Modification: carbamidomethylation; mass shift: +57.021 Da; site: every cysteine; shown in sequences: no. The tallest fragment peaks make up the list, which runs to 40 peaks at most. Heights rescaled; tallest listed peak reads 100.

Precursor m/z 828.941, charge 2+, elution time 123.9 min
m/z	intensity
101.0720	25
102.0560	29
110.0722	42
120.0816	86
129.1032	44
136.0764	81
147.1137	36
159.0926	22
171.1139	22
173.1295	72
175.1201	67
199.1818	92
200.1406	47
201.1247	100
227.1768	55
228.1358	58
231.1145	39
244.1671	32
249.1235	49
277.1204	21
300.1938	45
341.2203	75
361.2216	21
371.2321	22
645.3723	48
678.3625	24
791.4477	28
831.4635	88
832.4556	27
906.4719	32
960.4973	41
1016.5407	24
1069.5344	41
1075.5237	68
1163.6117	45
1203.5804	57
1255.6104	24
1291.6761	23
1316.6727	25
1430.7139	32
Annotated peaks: 175.1201: y1 +R; 361.2216: y3 +SV; 645.3723: y6 +GNL; 960.4973: y8 +EW; 1075.5237: y9 +D; 1203.5804: y10 +Q; 1316.6727: y11 +L; 1430.7139: y12 +N; 227.1768: b2 +LI; 341.2203: b3 +N; 1069.5344: b9; 199.1818: a2; 173.1295: internal LS-CO; 200.1406: internal IN-CO; 201.1247: internal LS; 228.1358: internal IN; 300.1938: internal LSV; 101.0720: immonium Q; 102.0560: immonium E; 159.0926: immonium W
Rank 1: LINLQDEWGNLSVR
Certainty: 99%
Formula: C73H117N21O23
Calculated monoisotopic mass: 1655.8631 Da
Explained intensity: 56%
Bond coverage: 9 of 13
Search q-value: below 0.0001
Protein: Uncharacterized protein (CAALFM_C505200CA, A0A1D8PP60)
Taxon: Candida albicans
Stretches of unproven order: E7-W8, N10-L11, S12-V13

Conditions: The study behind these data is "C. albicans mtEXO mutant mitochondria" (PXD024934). Species of origin: Candida albicans. The sample: material: isolated mitochondria; extract: FASP trypsin digest. The digestion used trypsin. Fragmentation: HCD; instrument: LTQ Orbitrap Elite.